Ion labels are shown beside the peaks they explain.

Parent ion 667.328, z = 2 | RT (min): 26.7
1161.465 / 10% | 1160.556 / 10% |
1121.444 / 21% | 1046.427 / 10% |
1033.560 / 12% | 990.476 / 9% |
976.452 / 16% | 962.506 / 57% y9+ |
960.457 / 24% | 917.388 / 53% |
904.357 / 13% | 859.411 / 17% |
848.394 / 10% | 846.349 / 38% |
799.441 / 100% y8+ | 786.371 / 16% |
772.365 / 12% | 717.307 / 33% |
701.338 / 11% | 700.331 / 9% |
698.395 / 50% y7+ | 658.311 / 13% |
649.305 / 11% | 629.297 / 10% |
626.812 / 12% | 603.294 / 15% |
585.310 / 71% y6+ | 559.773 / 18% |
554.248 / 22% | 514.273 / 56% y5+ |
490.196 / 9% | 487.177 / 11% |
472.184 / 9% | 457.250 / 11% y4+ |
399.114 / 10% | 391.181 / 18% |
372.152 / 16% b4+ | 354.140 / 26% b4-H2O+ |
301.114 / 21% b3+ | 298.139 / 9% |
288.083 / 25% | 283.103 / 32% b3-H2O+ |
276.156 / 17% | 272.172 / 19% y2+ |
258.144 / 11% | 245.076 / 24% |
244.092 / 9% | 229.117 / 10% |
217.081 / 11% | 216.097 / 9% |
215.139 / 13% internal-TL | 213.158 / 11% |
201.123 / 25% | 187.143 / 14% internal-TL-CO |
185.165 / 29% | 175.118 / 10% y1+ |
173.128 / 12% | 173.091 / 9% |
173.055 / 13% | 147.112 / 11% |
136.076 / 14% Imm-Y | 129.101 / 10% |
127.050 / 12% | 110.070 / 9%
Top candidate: EGNAYTLAGGQPR
Probability: 99%
Theoretical neutral mass: 1332.6422 Da; Neutral mass: 1332.641 Da; Order not fixed by the main ion series: E1-N3, G10-Q11

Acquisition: The sample: run type: standard. The experiment used HCD for fragmentation. Source: synthetic peptides.